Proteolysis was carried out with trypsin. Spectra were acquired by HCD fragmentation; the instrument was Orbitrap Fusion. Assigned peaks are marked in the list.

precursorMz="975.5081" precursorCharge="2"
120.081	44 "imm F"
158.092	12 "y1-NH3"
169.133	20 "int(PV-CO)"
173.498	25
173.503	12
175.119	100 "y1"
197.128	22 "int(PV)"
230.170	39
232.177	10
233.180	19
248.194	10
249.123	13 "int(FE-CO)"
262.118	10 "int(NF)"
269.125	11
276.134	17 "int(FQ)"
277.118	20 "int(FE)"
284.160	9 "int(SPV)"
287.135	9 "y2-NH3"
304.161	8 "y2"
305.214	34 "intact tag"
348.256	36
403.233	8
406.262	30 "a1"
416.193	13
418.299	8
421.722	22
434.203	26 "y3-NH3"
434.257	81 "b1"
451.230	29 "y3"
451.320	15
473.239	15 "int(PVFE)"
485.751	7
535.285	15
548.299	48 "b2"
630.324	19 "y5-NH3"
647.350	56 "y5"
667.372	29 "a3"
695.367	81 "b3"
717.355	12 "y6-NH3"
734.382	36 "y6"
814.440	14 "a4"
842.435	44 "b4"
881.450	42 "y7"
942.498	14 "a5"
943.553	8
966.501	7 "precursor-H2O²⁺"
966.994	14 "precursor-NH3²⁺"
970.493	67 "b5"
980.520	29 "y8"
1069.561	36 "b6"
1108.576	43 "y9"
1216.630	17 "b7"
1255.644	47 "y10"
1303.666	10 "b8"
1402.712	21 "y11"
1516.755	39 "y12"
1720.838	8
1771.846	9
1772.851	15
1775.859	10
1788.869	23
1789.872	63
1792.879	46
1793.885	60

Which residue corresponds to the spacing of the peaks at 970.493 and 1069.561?
A difference of 99.068 is observed; it matches valine (V), residue mass 99.068.

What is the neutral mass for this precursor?
The neutral mass is 1949.002 Da, from (m/z − 1.00728) × 2.

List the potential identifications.
(tmtpro)-ENFFQVFSPVFER 99%

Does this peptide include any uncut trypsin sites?
There are none.

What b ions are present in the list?
b1, b2, b3, b4, b5, b6, b7 and b8.

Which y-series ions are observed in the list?
y1, y2, y3, y5, y6, y7, y8, y9, y10, y11 and y12.

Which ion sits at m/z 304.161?
That's y2 at m/z 304.161, in other words the last 2 residues (ER), charge 1+.